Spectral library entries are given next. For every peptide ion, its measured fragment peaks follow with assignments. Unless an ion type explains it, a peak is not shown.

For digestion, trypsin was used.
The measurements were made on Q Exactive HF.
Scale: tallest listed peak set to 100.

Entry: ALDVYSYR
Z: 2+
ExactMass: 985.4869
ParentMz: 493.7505
peak_mz: [157.134, 86.097, 802.375, 588.278, 185.129, 687.347, 300.156, 175.119, 72.081, 136.076, 187.108, 425.214, 229.118, 321.156, 223.108, 408.188, 251.103, 158.092, 215.103, 338.182, 201.124, 378.165, 785.350, 571.253, 570.270]
rel_int: [100, 96, 69, 50, 34, 33, 30, 17, 15, 14, 13, 12, 8, 8, 5, 5, 5, 5, 3, 3, 3, 3, 2, 2, 1]
ion: ["a2", "immonium L/I", "y6", "y4", "b2", "y5", "b3", "y1", "immonium V", "immonium Y", "int. DV-CO", "y3", "int. LD", "y2-NH3", "int. YS-CO", "y3-NH3", "int. YS", "y1-NH3", "int. DV", "y2", "int. LD-CO", "int. DVY", "y6-NH3", "y4-NH3", "y4-H2O"]
Est. probability: 99%

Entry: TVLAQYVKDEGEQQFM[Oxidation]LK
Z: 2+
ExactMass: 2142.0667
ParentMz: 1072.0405
peak_mz: [201.124, 173.129, 314.208, 1040.044, 1304.645, 1368.634, 1566.767, 313.185, 385.244, 147.113, 676.364, 1240.536, 407.231, 185.129, 1467.702, 200.102, 363.167, 367.232, 1630.768, 260.198, 495.292, 1018.542, 343.235, 915.452, 490.304, 871.412, 1125.529, 276.132, 391.197, 658.354, 292.129]
rel_int: [100, 70, 68, 67, 52, 39, 38, 31, 29, 28, 27, 27, 26, 26, 24, 24, 23, 23, 14, 13, 10, 10, 9, 9, 8, 8, 8, 8, 8, 7, 7]
ion: ["b2", "a2", "b3", "precursor-CH4SO(2+)", "y11-CH4SO", "y11", "y13-CH4SO", "int. LAQ", "b4", "y1", "b6", "y10", "y3", "int. LA", "y12", "int. AQ", "int. AQY", "b4-H2O", "y13", "y2", "b5-H2O", "b9", "y3-CH4SO", "y15(2+)", "y4-CH4SO", "y14-NH3(2+)", "y9", "int. QF", "int. QYV", "b6-H2O", "int. QY"]
Est. probability: 99%

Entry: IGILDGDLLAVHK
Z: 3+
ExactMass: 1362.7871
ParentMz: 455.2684
peak_mz: [143.118, 284.169, 967.521, 171.113, 567.362, 852.496, 110.072, 1080.606, 266.161, 680.447, 199.180, 383.241, 147.113, 684.353, 229.119, 201.124, 401.167, 237.135, 540.806, 288.083, 308.173, 129.103, 484.268, 130.087, 286.140, 284.197, 227.176, 426.751, 399.225, 795.471, 797.440, 1062.592, 421.255, 531.804, 512.313, 834.484, 173.056]
rel_int: [100, 84, 77, 66, 53, 46, 41, 41, 40, 33, 32, 30, 27, 26, 24, 24, 23, 23, 18, 17, 16, 16, 15, 14, 14, 14, 12, 12, 7, 6, 5, 5, 5, 5, 5, 4, 4]
ion: ["a2", "y2", "y9", "b2", "y5", "y8", "immonium H", "y10", "y2-H2O", "y6", "int. IL-CO", "y3", "y1", "b7", "int. LD", "int. LD-CO", "int. LDGD", "int. VH", "y10(2+)", "int. DGD", "int. AVH", "y1-H2O", "y9(2+)", "y1-NH3", "int. LDG", "b3", "int. IL", "y8(2+)", "int. GILD", "y7", "b8", "y10-H2O", "int. LAVH", "y10-H2O(2+)", "b5", "y8-H2O", "int. DG"]
Est. probability: 99%

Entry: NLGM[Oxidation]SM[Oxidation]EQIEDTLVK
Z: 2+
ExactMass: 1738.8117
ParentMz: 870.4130
peak_mz: [200.140, 228.135, 704.383, 147.113, 285.156, 1074.560, 817.477, 129.102, 1244.639, 1308.639, 246.182, 945.532, 575.347, 460.315, 130.087, 1221.600, 1157.606, 205.064, 211.107, 1290.636, 928.491, 359.266, 1455.677, 1512.682, 268.129, 235.076, 292.096, 242.150, 197.129, 415.164, 215.138]
rel_int: [100, 70, 59, 57, 54, 51, 51, 46, 46, 44, 40, 38, 37, 34, 24, 23, 22, 21, 21, 12, 10, 9, 9, 8, 8, 7, 7, 7, 6, 5, 5]
ion: ["a2", "b2", "y6", "y1", "b3", "y9", "y7", "y1-H2O", "y11-CH4SO", "y11", "y2", "y8", "y5", "y4", "y1-NH3", "y10", "y10-CH4SO", "int. GM[Oxidation]", "b2-NH3", "y11-H2O", "y8-NH3", "y3", "y12", "y13", "b3-NH3", "int. M[Oxidation]S", "int. GM[Oxidation]S", "int. QI", "int. TL-H2O", "b4-NH3", "int. TL"]
Est. probability: 99%